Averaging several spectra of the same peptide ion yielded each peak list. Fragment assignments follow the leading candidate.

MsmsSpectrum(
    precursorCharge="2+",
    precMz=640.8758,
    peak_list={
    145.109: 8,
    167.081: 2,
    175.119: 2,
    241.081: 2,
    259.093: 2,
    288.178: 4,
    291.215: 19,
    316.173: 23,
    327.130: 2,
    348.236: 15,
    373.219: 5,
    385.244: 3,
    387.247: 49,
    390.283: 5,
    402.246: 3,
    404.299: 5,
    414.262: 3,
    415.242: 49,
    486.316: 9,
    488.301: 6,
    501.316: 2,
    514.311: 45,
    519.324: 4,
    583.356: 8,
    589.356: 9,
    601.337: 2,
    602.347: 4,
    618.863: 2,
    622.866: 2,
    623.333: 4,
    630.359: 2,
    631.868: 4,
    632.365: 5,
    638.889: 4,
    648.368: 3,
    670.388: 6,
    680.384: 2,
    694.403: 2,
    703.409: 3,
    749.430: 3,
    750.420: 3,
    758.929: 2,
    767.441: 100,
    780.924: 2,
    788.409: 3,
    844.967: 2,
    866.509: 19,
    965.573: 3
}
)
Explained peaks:
y(1)	175.119
y(3)	373.219
y(5)	583.356
y(6)	670.388
y(7)	767.441
y(8)	866.509
y(9)	965.573
b(2)	316.173
b(3)	415.242
b(4)	514.311
y(7)-H2O	749.430
y(7)-NH3	750.420
b(6)-H2O	680.384
a(2)	288.178
a(3)	387.247
a(4)	486.316
p-H2O++	631.868
p-NH3++	632.365
tag ion	145.109
Hits: {"(itraq4)-GNVVPSPLPTR": "99%"}
Share of listed intensity explained: 75% | Bonds covered: 7 of 10 | Order not shown by the fragments: G1-N2, P7-L8, P9-T10

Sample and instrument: Source organism: Plasmodium falciparum. Which fragmentation method? HCD.